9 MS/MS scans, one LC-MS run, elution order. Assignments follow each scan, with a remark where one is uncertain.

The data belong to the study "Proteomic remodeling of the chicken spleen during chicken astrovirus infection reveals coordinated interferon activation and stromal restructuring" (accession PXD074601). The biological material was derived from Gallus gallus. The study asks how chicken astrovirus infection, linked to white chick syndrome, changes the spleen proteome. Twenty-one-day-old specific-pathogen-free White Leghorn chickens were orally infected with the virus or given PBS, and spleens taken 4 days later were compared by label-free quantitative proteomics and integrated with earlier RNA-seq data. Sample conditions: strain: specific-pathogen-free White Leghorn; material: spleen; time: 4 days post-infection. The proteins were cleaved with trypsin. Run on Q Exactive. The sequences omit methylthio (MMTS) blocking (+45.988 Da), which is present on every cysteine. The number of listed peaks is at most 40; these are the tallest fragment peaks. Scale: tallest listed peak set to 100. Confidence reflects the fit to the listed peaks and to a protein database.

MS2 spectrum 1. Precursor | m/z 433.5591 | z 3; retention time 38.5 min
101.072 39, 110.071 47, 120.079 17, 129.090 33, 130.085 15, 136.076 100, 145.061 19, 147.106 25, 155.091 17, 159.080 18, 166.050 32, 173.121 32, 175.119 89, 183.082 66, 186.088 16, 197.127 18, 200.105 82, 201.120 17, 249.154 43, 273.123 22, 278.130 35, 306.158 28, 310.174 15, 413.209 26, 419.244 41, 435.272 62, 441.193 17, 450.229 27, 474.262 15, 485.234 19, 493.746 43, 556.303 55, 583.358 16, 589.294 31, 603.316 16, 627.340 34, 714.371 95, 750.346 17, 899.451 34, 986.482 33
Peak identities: imm. Q = 101.072, imm. H = 110.071, internal SG = 145.061, y1 = 175.119, internal GQ = 186.088, b2 = 200.105, y2 = 306.158, y7-NH3 2+ = 413.209, y3 = 419.244, y8 2+ = 450.229, y9-NH3 2+ = 485.234, y9 2+ = 493.746, y4 = 556.303, y5 = 627.340, y6 = 714.371, y8 = 899.451, y9 = 986.482
Best candidate: AQLSGQSAHLMR
Confidence: secure
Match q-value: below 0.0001

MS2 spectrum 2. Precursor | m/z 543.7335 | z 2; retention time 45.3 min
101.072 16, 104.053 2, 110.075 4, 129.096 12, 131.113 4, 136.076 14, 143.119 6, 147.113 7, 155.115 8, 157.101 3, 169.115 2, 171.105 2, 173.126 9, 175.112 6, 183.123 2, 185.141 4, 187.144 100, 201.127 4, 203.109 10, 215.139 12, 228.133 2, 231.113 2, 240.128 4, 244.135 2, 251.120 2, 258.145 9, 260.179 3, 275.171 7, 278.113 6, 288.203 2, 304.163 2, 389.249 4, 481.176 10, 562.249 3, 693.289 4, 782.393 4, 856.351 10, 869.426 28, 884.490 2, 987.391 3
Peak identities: imm. M = 104.053, imm. Y = 136.076, y2 = 304.163, y4 = 562.249, y5 = 693.289, y6 = 856.351, y7 = 987.391
Best candidate: VMYMEEER
Confidence: probable
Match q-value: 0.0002

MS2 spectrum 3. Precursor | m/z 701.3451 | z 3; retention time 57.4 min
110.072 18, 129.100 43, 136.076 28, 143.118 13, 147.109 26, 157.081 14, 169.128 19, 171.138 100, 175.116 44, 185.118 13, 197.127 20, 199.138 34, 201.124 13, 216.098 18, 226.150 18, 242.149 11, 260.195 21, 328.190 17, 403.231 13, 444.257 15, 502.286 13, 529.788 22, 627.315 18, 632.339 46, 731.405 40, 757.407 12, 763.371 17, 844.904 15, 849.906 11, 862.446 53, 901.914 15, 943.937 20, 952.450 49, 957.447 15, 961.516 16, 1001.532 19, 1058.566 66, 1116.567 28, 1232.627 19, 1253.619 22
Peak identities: imm. H = 110.072, imm. Y = 136.076, y1 = 175.116, y3 = 403.231, y11 2+ = 627.315, y14 2+ = 763.371, y15 2+ = 844.904, y16 2+ = 901.914, y17-NH3 2+ = 943.937, y17 2+ = 952.450, y9 = 1001.532, y10 = 1116.567, y11 = 1253.619
Best candidate: VVTNYNSAHDTNGNLVIDR
Confidence: secure
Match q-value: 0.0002

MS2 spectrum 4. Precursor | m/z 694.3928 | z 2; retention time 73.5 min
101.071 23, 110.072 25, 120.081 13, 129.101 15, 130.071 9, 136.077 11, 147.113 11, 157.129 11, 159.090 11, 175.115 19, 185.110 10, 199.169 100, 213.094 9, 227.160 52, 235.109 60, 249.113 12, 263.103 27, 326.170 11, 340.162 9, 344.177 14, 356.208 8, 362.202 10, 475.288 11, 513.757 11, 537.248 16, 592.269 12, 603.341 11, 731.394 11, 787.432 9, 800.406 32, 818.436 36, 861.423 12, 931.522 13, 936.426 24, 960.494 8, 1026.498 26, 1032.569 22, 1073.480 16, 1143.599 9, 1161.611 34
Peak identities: imm. Q = 101.071, y1-H2O = 129.101, y1 = 147.113, y3 = 362.202, y4 = 475.288, y5 = 603.341, y7 = 818.436, y8 = 931.522, y9 = 1032.569, y10-H2O = 1143.599, y10 = 1161.611
Best candidate: IIETLSQQLQSK
Confidence: secure
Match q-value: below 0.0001

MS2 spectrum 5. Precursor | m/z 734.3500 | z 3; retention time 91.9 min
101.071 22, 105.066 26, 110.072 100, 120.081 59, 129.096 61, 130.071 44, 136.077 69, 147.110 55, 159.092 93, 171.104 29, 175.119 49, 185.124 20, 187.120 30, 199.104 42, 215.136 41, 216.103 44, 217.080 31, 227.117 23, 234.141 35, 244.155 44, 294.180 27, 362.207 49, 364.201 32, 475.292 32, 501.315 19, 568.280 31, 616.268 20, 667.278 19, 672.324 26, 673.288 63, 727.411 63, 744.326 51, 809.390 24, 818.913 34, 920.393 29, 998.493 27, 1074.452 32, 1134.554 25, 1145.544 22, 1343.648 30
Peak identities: imm. F = 120.081, y1 = 175.119, b2 = 217.080, internal PPV = 294.180, y4 = 501.315, y12 2+ = 672.324, y6 = 727.411, y15 2+ = 818.913, y10 = 1145.544, y12 = 1343.648
Best candidate: SEFGGSPPVPTSDDTPEVLNR
Confidence: probable
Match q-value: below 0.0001

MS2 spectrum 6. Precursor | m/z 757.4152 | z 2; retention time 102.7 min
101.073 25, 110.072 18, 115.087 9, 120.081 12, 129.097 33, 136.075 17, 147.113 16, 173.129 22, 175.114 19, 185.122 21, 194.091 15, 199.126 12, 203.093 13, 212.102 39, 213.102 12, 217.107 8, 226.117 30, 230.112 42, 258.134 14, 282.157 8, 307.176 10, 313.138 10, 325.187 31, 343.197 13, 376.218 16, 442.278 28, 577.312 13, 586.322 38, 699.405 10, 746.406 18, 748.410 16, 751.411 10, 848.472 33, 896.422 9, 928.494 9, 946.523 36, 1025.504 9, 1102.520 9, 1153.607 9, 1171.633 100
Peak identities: y1 = 147.113, b2-H2O = 212.102, internal PQ = 226.117, b2 = 230.112, b3-H2O = 325.187, b3 = 343.197, y3 = 376.218, y10-H2O 2+ = 577.312, y10 2+ = 586.322, y6 = 746.406, precursor-H2O 2+ = 748.410, y8 = 946.523, y10-H2O = 1153.607, y10 = 1171.633
Best candidate: QTLPQSIEQLTQK
Confidence: secure
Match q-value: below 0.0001

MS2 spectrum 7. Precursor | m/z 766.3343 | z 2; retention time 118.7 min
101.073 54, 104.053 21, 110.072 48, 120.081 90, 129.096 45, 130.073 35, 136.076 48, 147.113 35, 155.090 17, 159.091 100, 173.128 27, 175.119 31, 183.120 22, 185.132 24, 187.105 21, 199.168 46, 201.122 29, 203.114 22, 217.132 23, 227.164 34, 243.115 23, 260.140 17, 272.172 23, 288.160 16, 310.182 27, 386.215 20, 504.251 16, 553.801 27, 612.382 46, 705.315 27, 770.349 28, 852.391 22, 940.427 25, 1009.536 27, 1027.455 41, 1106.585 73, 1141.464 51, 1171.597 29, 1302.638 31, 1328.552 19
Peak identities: imm. H = 110.072, imm. F = 120.081, imm. Y = 136.076, y1 = 147.113, y2 = 310.182
Best candidate: FDHQCGFLDIYK
Confidence: uncertain

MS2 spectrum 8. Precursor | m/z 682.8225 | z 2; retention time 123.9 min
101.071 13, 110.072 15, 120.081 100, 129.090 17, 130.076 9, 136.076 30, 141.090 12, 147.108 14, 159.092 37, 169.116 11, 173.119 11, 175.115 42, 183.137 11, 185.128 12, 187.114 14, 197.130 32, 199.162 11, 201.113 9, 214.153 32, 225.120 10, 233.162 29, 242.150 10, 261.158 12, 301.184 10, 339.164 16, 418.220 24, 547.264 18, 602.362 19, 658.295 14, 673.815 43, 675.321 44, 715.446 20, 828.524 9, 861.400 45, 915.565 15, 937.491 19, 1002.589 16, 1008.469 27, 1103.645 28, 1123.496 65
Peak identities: a1 = 101.071, imm. F = 120.081, imm. W = 159.092, a2 = 214.153, b2 = 242.150, b3-H2O = 339.164, y3 = 418.220, y4 = 547.264, y5-NH3 = 658.295, precursor-H2O 2+ = 673.815, y5 = 675.321, y6 = 861.400, y7 = 1008.469, y8 = 1123.496
Best candidate: QLDFWQEGWR
Confidence: secure
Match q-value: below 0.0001

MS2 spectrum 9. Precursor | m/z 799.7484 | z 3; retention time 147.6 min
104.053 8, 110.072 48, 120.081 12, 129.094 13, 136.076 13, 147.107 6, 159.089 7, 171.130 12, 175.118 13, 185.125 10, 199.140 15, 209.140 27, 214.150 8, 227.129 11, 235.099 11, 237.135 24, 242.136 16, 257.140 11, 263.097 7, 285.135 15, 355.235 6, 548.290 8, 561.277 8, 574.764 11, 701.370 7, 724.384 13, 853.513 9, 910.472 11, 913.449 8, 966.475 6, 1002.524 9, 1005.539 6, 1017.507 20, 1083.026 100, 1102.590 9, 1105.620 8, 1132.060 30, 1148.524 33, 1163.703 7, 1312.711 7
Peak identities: imm. H = 110.072, imm. Y = 136.076, b3 = 355.235, y4 = 561.277, y9 2+ = 574.764, b9-H2O = 1005.539, y9 = 1148.524
Best candidate: QLLLQNDPTLLPEVCLHYNK
Confidence: uncertain